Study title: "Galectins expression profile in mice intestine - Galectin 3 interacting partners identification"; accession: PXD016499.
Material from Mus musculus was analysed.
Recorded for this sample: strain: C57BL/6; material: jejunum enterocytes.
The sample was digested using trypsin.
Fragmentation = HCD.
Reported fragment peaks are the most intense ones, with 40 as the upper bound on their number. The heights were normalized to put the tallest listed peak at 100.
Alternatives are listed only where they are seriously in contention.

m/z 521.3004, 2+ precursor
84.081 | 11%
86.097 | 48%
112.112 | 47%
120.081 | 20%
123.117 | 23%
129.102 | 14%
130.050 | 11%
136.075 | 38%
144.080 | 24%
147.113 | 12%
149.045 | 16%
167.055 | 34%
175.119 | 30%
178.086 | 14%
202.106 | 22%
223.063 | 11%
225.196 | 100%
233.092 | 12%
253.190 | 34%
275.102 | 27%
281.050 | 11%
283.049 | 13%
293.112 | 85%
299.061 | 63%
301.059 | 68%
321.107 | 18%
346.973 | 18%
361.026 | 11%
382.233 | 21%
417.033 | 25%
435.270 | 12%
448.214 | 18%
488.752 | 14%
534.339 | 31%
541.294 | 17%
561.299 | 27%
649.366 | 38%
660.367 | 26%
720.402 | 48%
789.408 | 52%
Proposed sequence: [Delta:H(2)C(2)]-LLEVLSGER, 0.45; else [Delta:H(2)C(2)]-LLEVISGER, 0.45
These differ only by I and L, which have the same mass.
Assignments for the leading candidate: L/I immonium at 86.097; a1 at 112.112; y1 at 175.119; a2 at 225.196; b2 at 253.190; b3 at 382.233; y4 at 448.214; y5 at 561.299; y6 at 660.367; y7 at 789.408